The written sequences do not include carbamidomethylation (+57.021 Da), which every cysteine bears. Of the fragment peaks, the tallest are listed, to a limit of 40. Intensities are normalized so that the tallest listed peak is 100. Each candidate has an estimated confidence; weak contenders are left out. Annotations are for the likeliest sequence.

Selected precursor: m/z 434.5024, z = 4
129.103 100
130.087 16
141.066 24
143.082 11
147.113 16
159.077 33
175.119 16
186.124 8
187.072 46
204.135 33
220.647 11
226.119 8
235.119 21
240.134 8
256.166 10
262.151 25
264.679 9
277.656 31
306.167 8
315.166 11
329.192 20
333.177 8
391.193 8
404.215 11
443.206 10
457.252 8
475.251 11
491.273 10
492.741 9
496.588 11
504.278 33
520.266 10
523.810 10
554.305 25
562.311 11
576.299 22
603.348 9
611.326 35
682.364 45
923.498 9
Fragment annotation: 129.103 b2++ | 130.087 y1-NH3+ | 147.113 y1+ | 186.124 y2-H2O+ | 204.135 y2+ | 315.166 y3-H2O+ | 333.177 y3+ | 404.215 y4+ | 475.251 y5+ | 523.810 b10++ | 576.299 y6+ | 923.498 y9+
Assignment: KKEVAGAKPHITAAEGK (confidence 99%)
Modifications: none
Calculated mass: 1733.9788 Da
Precursor mass error: +1.0 ppm
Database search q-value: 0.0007
Neutral mass: 1733.980 Da
Stretches of unproven order: E3-K8, P9-H10

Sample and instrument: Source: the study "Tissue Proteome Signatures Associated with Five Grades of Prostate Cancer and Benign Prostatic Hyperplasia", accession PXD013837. The sample comes from Homo sapiens. Recorded for this sample: material: prostate tissue; clinical group: benign prostatic hyperplasia. The enzyme used for digestion was trypsin. Fragmentation was carried out by HCD, with Q Exactive as the instrument.